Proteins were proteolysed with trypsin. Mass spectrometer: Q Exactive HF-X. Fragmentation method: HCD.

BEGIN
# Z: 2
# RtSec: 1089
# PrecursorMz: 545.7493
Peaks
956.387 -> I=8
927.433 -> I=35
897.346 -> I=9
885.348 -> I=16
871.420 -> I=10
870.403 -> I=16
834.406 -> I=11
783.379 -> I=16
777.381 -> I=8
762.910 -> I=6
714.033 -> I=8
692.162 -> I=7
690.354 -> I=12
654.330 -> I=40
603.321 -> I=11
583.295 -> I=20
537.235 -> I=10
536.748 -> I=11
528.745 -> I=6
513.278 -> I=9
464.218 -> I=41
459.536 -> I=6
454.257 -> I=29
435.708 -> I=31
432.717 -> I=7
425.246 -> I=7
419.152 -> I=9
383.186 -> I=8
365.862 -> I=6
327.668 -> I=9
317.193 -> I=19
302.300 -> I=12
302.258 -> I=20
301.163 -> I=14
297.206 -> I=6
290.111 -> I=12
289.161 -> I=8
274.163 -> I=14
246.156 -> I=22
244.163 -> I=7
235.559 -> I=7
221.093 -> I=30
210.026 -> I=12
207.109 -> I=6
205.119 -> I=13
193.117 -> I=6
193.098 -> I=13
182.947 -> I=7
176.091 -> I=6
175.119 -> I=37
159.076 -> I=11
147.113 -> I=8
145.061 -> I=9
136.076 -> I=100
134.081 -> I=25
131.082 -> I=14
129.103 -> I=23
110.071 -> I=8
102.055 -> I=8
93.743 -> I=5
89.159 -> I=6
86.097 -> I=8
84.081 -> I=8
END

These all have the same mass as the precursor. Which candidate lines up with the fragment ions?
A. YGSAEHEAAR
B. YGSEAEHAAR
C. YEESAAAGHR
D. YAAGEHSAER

Best fit: B

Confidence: 99%
Peak labels:
175.119: y1
246.156: y2
317.193: y3
454.257: y4
583.295: y5
654.330: y6
327.668: y6²⁺
783.379: y7
870.403: y8
435.708: y8²⁺
927.433: y9
464.218: y9²⁺
221.093: b2
383.186: y7-H2O²⁺
290.111: b3-H2O
419.152: b4-H2O
193.098: a2
536.748: precursor-H2O²⁺
537.235: precursor-NH3²⁺
145.061: int(GS)
102.055: imm E
110.071: imm H
136.076: imm Y